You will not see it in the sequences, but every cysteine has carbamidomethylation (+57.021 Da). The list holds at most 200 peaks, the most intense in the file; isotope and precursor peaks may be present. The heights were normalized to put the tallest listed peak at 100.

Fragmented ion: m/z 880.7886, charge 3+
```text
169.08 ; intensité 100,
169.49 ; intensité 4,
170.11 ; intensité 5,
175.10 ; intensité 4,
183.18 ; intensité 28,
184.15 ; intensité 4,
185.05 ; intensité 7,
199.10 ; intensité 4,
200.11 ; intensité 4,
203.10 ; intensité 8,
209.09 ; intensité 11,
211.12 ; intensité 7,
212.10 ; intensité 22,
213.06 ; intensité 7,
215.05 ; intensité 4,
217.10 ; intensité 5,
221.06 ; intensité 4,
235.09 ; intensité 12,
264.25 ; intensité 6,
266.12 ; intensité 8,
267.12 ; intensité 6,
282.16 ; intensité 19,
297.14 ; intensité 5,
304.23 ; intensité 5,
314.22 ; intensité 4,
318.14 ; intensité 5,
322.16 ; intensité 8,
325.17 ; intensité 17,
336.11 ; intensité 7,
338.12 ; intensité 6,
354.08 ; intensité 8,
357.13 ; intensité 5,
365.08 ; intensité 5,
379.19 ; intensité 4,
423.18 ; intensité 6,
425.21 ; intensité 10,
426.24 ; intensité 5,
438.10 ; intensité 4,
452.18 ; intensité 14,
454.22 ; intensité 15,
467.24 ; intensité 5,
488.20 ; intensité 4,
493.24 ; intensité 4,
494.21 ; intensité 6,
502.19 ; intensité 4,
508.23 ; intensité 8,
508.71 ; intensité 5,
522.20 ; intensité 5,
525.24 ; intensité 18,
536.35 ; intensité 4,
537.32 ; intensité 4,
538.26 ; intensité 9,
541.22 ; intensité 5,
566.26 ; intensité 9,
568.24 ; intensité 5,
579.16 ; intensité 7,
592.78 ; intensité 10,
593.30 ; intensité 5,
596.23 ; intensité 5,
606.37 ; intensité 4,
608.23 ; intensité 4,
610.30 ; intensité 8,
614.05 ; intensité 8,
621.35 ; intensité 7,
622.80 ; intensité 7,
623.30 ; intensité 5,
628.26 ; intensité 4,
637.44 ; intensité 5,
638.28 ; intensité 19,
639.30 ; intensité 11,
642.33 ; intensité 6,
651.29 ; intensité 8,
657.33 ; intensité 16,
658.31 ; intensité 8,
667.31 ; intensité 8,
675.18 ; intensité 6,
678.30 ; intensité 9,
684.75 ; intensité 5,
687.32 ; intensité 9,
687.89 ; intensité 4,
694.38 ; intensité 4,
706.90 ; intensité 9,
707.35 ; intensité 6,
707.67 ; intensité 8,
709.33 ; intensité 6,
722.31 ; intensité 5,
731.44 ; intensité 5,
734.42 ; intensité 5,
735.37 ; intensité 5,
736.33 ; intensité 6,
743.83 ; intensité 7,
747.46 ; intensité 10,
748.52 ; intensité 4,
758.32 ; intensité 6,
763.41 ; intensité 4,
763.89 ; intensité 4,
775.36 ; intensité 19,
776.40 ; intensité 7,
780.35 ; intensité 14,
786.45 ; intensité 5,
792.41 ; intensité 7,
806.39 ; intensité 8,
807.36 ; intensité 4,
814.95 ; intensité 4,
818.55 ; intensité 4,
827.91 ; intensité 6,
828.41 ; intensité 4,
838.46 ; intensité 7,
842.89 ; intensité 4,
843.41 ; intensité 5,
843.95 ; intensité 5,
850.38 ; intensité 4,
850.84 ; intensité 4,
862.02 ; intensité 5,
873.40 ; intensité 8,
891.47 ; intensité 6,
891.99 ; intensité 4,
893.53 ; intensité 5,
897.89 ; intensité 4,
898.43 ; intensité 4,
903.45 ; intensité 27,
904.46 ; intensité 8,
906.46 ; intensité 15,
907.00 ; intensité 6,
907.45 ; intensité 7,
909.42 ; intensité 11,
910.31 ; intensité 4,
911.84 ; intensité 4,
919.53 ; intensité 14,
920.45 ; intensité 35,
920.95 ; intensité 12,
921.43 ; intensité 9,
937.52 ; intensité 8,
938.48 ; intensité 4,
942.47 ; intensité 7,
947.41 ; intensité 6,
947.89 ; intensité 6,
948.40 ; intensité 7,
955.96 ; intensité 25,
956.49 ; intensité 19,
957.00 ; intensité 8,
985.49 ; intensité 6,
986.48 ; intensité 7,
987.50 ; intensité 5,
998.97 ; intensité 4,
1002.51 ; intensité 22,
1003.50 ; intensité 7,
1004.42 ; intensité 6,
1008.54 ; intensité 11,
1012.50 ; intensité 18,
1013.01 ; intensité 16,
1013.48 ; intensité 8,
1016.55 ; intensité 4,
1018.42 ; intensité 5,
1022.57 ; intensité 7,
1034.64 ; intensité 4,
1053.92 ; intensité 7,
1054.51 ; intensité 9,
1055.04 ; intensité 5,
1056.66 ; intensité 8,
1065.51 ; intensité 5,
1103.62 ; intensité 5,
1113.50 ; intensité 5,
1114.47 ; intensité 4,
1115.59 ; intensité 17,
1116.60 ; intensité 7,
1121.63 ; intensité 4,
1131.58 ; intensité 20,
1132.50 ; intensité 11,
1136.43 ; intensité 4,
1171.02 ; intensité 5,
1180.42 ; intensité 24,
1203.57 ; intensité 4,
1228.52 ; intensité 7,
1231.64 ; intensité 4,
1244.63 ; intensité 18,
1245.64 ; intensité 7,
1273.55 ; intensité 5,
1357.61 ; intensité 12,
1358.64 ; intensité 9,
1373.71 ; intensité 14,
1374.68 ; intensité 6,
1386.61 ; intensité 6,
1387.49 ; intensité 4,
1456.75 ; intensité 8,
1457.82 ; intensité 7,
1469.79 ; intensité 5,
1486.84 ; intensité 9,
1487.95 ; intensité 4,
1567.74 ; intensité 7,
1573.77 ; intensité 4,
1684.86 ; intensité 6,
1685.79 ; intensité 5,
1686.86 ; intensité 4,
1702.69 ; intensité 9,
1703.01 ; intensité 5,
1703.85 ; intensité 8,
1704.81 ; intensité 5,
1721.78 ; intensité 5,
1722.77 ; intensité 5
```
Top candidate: APLPNLEALHQVEIELSEHALTTD
Probability correct: 0.99
Theoretical neutral mass: 2639.3443 Da
Precursor mass error: -0.1 ppm
Cleavages seen: 19 of 23
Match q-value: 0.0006
Observed mass: 2639.344 Da
Cleavage: one end was not made by the enzyme
Assigned peaks:
y2 235.09
y3 336.11
y6 657.33
y7 786.45
y8 873.40
y9 986.48
y10 1115.59
y11 1228.52
y12 1357.61
y13 1456.75
y15 1721.78
y20(2+) 1131.58
y21(2+) 1180.42
b2 169.08
b3 282.16
b4 379.19
b5 493.24
b6 606.37
b7 735.37
b8 806.39
b9 919.53
b10 1056.66
b11(2+) 592.78
b13(2+) 706.90
y2-H2O 217.10
y3-H2O 318.14
y6 isotope 658.31
b8 isotope 807.36
y9 isotope 987.50
y10 isotope 1116.60
y12 isotope 1358.64
y13 isotope 1457.82
y15 isotope 1722.77

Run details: The protease here was trypsin. Spectra were acquired by HCD fragmentation. Expect fragment mass errors of up to 0.5 m/z.